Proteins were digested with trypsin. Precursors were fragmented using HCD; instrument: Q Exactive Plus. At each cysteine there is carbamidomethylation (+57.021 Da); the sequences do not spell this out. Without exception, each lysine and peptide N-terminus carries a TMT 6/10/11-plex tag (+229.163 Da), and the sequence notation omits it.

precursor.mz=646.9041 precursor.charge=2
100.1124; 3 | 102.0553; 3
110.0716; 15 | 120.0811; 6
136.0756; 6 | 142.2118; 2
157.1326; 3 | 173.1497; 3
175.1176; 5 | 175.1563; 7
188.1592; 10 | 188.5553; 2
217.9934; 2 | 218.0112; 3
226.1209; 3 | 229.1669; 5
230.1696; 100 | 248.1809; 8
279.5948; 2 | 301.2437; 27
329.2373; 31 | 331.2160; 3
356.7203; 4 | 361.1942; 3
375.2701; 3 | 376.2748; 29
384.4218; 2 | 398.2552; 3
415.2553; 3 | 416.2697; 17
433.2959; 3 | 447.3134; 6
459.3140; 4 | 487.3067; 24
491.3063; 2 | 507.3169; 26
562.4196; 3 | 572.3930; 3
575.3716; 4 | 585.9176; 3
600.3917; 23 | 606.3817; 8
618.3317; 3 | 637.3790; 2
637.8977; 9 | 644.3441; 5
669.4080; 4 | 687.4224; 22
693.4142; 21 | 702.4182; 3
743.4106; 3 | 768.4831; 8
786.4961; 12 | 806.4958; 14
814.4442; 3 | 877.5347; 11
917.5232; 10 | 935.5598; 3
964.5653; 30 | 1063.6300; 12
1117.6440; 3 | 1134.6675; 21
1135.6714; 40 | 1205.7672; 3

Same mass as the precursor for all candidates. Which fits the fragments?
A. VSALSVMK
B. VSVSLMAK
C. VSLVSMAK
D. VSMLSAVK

Result: A, VSALSVMK. Looking at matched b and y ions, we get 14 for A, 7 for B, 7 for C and 6 for D.

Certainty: 99%
Fragment annotation: 376.2748 y1, 507.3169 y2, 606.3817 y3, 693.4142 y4, 806.4958 y5, 877.5347 y6, 964.5653 y7, 329.2373 b1, 416.2697 b2, 487.3067 b3, 600.3917 b4, 687.4224 b5, 786.4961 b6, 917.5232 b7, 398.2552 b2-H2O, 669.4080 b5-H2O, 768.4831 b6-H2O, 301.2437 a1, 459.3140 a3, 572.3930 a4, 637.8977 precursor-H2O++, 230.1696 cleaved tag
Looks chimeric with: VDEAVAVLQAHQAK/3 at m/z 646.38, with 447.3134 y2, 575.3716 y3, 644.3441 b4, 743.4106 b5, 814.4442 b6